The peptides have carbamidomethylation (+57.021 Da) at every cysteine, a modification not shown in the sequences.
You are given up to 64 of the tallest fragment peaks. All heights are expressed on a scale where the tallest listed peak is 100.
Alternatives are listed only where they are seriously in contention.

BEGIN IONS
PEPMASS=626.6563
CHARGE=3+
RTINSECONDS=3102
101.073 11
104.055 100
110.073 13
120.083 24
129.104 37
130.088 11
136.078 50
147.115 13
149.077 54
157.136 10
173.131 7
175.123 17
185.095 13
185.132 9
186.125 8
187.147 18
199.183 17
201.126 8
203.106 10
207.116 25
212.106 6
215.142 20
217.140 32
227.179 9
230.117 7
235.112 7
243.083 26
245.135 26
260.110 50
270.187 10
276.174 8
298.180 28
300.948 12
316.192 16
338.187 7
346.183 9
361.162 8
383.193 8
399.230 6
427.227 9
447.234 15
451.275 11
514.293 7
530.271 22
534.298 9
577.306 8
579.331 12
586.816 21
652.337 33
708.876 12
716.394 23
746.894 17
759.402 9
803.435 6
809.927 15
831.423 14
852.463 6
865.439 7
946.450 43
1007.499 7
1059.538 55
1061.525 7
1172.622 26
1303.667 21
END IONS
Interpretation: MQTTIMIIDDHQLYR
Match confidence: 0.99
PTMs: none; Molecular formula: C81H132N22O25S2; Mass error: +15.7 ppm; Explained intensity: 71%
Annotated peaks:
* 175.123 = y1
* 338.187 = y2
* 451.275 = y3
* 579.331 = y4
* 716.394 = y5
* 831.423 = y6
* 946.450 = y7
* 1059.538 = y8
* 530.271 = y8²⁺
* 1172.622 = y9
* 586.816 = y9²⁺
* 1303.667 = y10
* 652.337 = y10²⁺
* 708.876 = y11²⁺
* 759.402 = y12²⁺
* 809.927 = y13²⁺
* 260.110 = b2
* 361.162 = b3
* 865.439 = y14-NH3²⁺
* 243.083 = b2-NH3
* 185.095 = TT-H2O internal
* 187.147 = TI-CO internal
* 199.183 = II-CO internal
* 203.106 = TT internal
* 212.106 = QT-H2O internal
* 215.142 = TI internal
* 217.140 = IM-CO internal
* 227.179 = II internal
* 230.117 = QT internal
* 245.135 = IM internal
* 298.180 = TTI-H2O internal
* 316.192 = TTI internal
* 346.183 = TIM internal
* 447.234 = TTIM internal
* 101.073 = imm(Q)
* 104.055 = imm(M)
* 110.073 = imm(H)
* 136.078 = imm(Y)

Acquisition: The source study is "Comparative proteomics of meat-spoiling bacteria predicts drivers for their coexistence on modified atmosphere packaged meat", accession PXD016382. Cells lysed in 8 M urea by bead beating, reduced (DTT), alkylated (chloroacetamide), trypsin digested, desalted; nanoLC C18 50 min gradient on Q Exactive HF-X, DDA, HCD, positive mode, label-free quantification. Conditions of this sample: material: bacterial cells; medium: meat simulation medium; time: exponential growth phase. enzyme=trypsin. Mass spectrometer Q Exactive HF-X, fragmentation HCD.